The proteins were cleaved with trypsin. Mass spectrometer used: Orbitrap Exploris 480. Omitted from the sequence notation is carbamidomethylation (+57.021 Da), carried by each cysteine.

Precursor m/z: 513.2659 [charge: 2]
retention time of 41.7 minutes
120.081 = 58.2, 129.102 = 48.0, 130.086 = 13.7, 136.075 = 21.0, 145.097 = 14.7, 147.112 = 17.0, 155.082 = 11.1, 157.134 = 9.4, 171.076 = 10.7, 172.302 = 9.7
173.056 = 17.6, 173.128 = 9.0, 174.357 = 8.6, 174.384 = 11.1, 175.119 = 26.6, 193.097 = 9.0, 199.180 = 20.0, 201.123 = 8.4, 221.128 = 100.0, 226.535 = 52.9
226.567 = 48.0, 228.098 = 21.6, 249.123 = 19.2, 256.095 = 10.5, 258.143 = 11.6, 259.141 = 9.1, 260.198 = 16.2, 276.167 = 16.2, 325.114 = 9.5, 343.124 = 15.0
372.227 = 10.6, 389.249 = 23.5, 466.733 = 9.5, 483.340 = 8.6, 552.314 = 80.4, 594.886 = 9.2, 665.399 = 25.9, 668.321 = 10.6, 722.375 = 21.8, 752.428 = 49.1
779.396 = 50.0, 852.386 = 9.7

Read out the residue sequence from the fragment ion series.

The precursor at m/z 513.2659 with charge 2+ has a neutral mass of 1024.517 Da.

y series, C-terminal residue first, counted from water plus a proton (19.018):
y1 175.119: +156.101 = R
y2 276.167: +101.048 = T
y3 389.249: +113.082 = L/I
y4 552.314: +163.065 = Y
y5 665.399: +113.085 = L/I
y6 752.428: +87.029 = S
End of the y ladder to MH+: 273.10 = possibly C(+57.02) + L/I, or S + W

Reading, N- to C-terminus: (273.10 Da)SLYLTR (unresolved stretches are given as masses). L stands for leucine or isoleucine, which have the same mass.

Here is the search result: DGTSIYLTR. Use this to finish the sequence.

273.10 Da is DGT, whose residues add up to 273.096.
Whole peptide: calculated 1024.519 Da, measured 1024.517.

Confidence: 99%
Fragment annotation: 175.119 -> y(1); 276.167 -> y(2); 389.249 -> y(3); 552.314 -> y(4); 665.399 -> y(5); 752.428 -> y(6); 173.056 -> b(2); 259.141 -> y(2)-NH3; 372.227 -> y(3)-NH3; 256.095 -> b(3)-H2O; 343.124 -> b(4)-H2O; 136.075 -> Imm-Y